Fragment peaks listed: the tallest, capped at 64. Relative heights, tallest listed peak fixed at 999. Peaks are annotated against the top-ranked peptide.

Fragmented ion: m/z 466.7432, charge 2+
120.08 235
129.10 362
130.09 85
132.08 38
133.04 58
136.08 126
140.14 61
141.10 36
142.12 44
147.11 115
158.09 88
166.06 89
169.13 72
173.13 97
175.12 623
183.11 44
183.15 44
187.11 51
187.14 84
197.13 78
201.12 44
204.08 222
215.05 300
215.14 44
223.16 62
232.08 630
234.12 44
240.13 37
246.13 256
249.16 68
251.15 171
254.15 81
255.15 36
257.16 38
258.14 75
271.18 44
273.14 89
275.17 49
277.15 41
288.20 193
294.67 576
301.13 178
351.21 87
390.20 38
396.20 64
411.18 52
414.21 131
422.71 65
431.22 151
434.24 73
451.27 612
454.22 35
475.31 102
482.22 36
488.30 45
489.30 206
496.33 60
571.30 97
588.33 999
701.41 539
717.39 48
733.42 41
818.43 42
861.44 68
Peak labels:
  175.12 y1 +R
  288.20 y2 +L
  451.27 y3 +Y
  588.33 y4 +H
  294.67 y4^2
  701.41 y5 +I
  351.21 y5^2
  861.44 y6 +C(cam)
  431.22 y6^2
  232.08 b2 +AC(cam)
  482.22 b4 +IH
  158.09 y1-NH3
  271.18 y2-NH3
  434.24 y3-NH3
  571.30 y4-NH3
  422.71 y6-NH3^2
  204.08 a2
  454.22 a4
  223.16 internal IH-CO
  249.16 internal YL-CO
  251.15 internal IH
  273.14 internal HY-CO
  277.15 internal YL
  301.13 internal HY
  411.18 internal C(cam)IH
  414.21 internal IHY
  133.04 C(cam) immonium
  136.08 Y immonium
Suggested sequence: AC(cam)IHYLR 99%
Molecular formula: C41H65N13O10S
Bond coverage: 6 of 6
Protein match: OTU domain-containing protein 4 (OTUD4, Q01804)
Protein positions: 67-73
Precursor neutral mass: 931.472 Da
Residues whose order the peaks leave open: none

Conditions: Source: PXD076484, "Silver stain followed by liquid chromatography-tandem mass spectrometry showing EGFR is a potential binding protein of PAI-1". Species: Homo sapiens. Sample conditions: strain: Panc-1; material: pancreatic ductal adenocarcinoma cells; treatment: pull-down with bait Flag-PAI-1; extract: anti-Flag immunoprecipitate. Proteins were digested with trypsin. Peptides were fragmented with HCD and the spectra were recorded on Q Exactive Plus.